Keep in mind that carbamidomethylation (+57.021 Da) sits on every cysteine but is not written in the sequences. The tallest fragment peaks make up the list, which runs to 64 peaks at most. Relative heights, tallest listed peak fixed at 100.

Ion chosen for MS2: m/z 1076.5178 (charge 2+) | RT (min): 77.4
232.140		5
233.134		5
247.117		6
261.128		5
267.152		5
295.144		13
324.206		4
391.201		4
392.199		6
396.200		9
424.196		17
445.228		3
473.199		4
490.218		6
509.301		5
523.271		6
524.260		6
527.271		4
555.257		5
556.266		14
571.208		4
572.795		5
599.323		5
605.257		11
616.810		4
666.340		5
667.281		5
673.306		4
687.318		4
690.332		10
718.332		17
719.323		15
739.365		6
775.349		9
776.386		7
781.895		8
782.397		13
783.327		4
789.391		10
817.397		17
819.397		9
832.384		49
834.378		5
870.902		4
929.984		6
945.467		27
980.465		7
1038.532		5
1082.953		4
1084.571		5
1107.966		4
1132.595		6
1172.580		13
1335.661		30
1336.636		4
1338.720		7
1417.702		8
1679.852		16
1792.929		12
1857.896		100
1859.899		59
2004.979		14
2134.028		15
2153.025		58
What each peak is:
232.140 → y2
490.218 → y4
605.257 → y5
775.349 → y7
832.384 → y8
945.467 → y9
1172.580 → y11
1335.661 → y12
1857.896 → y16
2004.979 → y17
295.144 → b2
392.199 → b3
555.257 → b4
718.332 → b5
817.397 → b6
980.465 → b7
473.199 → y4-NH3
1417.702 → b12-NH3
267.152 → a2
527.271 → a4
690.332 → a5
391.201 → int YNI
Peptide: FFPYYVYNIIGGLDEEGR (very strong)
PTMs: none
Molecular formula: C103H142N22O29
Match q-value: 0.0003

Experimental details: The sample: extract: PBS wash with protease inhibitors. Proteolytic enzyme: trypsin. Measured on timsTOF Pro.